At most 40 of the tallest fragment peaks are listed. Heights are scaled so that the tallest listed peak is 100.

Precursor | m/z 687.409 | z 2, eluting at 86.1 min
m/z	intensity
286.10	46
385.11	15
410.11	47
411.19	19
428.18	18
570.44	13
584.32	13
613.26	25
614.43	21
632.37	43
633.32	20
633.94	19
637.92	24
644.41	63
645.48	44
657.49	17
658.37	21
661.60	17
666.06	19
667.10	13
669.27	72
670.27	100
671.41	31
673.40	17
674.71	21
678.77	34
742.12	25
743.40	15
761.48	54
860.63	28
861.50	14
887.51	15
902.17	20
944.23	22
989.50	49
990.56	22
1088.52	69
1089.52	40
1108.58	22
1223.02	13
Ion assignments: 1088.52 = y(10) | 761.48 = y(7) | 989.50 = y(9) | 286.10 = b(2) | 632.37 = y(6) | 1089.52 = y(10) isotope | 678.77 = prec-H2O^2 | 860.63 = y(8) | 613.26 = b(5) | 637.92 = y(11)^2 | 1108.58 = b(10) | 990.56 = y(9) isotope | 633.32 = y(6) isotope | 385.11 = b(3) | 743.40 = y(7)-H2O | 861.50 = y(8) isotope
Potential peptides:
#1 VWVEVEPVGLLK[Label:13C(6)] - 0.99
Modifications: a heavy SILAC label on K12; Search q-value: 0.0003

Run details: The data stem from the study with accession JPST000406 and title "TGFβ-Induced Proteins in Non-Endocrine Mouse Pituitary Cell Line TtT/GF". The biological material was derived from Mus musculus. The proteins had been digested by trypsin. Instrument used: LTQ Orbitrap. Low-resolution MS/MS; allow 0.5 m/z on fragment masses.